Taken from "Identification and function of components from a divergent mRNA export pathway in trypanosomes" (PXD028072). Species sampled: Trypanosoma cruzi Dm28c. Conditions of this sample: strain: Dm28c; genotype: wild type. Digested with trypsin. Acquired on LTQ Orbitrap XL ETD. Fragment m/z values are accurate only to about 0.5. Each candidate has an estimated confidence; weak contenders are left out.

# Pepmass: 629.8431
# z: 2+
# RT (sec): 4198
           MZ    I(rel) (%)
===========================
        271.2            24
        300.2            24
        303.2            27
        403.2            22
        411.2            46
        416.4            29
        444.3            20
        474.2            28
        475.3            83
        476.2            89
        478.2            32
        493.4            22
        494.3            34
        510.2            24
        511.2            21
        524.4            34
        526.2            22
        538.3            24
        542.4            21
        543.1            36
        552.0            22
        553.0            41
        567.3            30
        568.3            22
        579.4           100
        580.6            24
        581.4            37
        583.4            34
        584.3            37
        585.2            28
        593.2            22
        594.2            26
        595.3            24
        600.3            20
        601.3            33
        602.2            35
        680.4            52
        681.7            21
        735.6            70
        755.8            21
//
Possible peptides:
* [-17.0265]-QIGELGVYIGAR (prob. 99%)
Elemental formula: C57H91N15O17
Theoretical neutral mass: 1257.6717 Da
Intensity explained: 29%
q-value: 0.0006
Source protein: Phosphatidylinositol 4-phosphate 5-kinase (TCDM_08783, V5BBF6)
Residues: 166-177
Protein's organism: Trypanosoma cruzi
Precursor neutral mass: 1257.672 Da
Interpreted peaks: 579.4 = y(5); 735.6 = y(7); 680.4 = b(7); 411.2 = b(4); 581.4 = b(6); 524.4 = b(5); 416.4 = y(4); 303.2 = y(3)